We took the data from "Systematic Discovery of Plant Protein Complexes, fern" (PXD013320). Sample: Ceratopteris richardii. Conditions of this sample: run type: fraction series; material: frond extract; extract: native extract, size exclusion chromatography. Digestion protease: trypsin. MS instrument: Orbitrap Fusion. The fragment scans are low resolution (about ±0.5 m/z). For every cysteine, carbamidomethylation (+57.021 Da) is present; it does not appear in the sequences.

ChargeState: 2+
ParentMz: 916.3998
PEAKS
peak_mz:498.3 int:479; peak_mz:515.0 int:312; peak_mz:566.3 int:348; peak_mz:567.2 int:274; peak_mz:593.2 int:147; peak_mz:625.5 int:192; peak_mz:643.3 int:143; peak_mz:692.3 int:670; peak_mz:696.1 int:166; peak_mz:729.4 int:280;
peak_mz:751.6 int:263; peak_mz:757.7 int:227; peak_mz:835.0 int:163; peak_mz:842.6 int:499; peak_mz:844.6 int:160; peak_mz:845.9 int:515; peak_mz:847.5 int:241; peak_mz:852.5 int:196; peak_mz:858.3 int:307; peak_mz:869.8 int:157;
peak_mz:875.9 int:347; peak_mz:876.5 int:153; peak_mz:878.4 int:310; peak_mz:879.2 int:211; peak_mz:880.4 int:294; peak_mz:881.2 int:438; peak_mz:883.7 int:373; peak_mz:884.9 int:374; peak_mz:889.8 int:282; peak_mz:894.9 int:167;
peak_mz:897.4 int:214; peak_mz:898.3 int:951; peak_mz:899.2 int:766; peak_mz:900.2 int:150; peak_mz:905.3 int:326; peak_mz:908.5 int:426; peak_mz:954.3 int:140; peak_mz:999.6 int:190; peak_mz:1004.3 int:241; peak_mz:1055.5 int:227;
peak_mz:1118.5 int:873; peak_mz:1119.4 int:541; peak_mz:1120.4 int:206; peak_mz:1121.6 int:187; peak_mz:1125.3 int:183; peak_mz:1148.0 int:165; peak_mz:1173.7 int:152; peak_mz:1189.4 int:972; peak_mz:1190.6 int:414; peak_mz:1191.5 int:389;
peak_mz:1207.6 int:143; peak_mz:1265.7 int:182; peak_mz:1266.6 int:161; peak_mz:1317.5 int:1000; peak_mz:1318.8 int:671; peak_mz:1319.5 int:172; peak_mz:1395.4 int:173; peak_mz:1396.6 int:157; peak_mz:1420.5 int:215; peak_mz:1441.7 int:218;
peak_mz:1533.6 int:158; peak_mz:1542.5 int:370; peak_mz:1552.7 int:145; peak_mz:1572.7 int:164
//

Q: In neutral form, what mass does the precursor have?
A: The neutral mass is 1830.785 Da, from (m/z − 1.00728) × 2.

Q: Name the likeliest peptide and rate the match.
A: SENALQANM[+15.9949]QYEFDR
Assignment confidence: near certain

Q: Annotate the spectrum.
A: 1317.5 (y10), 1189.4 (y9), 1118.5 (y8), 1119.4 (y8 13C), 1190.6 (y9 13C), 1542.5 (b13), 566.3 (y4), 515.0 (b5), 729.4 (y5), 751.6 (y12^2+), 1004.3 (y7), 1395.4 (b12), 1396.6 (b12 13C), 643.3 (b6)

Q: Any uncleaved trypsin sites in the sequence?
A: It has none.

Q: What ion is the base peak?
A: It is y10 at m/z 1317.5: the last 10 residues (QANMQYEFDR), charge 1+.